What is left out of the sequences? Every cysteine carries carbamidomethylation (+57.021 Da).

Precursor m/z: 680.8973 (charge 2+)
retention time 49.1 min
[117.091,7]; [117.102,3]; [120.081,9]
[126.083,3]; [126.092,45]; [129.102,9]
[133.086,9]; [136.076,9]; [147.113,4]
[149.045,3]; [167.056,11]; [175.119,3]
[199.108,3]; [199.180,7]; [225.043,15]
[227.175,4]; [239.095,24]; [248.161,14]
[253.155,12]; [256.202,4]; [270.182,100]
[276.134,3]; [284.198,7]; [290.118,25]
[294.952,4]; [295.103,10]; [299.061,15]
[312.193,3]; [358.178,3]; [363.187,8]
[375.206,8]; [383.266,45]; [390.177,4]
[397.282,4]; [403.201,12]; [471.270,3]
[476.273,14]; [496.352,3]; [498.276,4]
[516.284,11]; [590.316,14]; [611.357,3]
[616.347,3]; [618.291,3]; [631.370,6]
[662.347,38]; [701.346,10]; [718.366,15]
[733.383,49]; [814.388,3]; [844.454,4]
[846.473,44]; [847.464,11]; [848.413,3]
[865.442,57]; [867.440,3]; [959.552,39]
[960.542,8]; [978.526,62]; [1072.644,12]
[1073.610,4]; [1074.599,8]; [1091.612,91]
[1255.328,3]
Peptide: VK(+42.01)LLFQNLDTK (80%); else (+42.01)-VKLLFQNLDTK (20%)
Protein: Gamma-2-syntrophin (SNTG2, Q9NY99)
Precursor neutral mass: 1359.780 Da
What each peak is, taking the likeliest candidate:
120.08 imm(F)
126.09 imm(K(ac)-NH3)
129.10 y1-H2O
147.11 y1
199.18 int LL-CO
227.18 int LL
248.16 y2
253.16 b2-NH3
256.20 int K(+42.01)L-CO
270.18 b2
276.13 int FQ
284.20 int K(+42.01)L
363.19 y3
383.27 b3
390.18 int FQN
397.28 int K(+42.01)LL
476.27 y4
496.35 b4
590.32 y5
701.35 y6-NH3
848.41 y7-NH3
865.44 y7
978.53 y8
1073.61 y9-H2O
1091.61 y9

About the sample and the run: The sample was taken from Homo sapiens. Proteins were proteolysed with trypsin. For these spectra the fragmentation method was HCD.